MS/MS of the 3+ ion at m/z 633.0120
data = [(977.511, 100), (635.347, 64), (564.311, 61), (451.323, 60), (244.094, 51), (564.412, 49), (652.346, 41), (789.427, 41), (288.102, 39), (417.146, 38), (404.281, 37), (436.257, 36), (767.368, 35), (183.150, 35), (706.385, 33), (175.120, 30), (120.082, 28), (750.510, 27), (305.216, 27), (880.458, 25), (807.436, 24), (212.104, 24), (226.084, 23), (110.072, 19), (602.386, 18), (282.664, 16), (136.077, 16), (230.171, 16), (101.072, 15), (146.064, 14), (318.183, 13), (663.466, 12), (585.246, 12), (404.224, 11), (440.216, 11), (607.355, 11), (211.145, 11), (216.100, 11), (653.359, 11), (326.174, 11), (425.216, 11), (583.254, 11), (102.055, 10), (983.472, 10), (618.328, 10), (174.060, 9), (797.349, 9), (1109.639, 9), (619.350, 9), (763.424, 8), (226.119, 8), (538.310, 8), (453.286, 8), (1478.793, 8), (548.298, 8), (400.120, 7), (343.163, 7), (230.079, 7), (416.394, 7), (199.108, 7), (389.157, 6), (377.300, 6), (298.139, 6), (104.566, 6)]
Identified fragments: y(1) +R = 175.120, y(3) +SY = 425.216, y(5) +NI = 652.346, y(6) +D = 767.368, y(7) +L = 880.458, y(8) +P = 977.511, b(1) +(tmtpro)-M = 436.257, b(2) +Q = 564.311, b(3) +A = 635.347, b(4) +A = 706.385, b(5) +T = 807.436, b(3)-NH3 = 618.328, b(5)-H2O = 789.427, a(3) = 607.355, internal PLD = 326.174, internal LDN = 343.163, internal PLDN = 440.216, imm(Q) = 101.072, imm(Y) = 136.077, tag ion = 305.216
Candidate peptides:
1. (tmtpro)-MQAATLPLDNISYR - 0.99
Modified residues: a TMTpro tag on the N-terminus | Theoretical neutral mass: 1896.0100 Da | Matched intensity: 45% | Bond coverage: 11 of 13 | Precursor neutral mass: 1896.014 Da | Order not fixed by the main ion series: N10-I11, S12-Y13

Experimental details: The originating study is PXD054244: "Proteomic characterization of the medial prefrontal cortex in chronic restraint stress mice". In terms of species, the sample is from Mus musculus. Recorded for this sample: material: medial prefrontal cortex. The proteins underwent trypsin digestion. Data acquired on Orbitrap Fusion Lumos.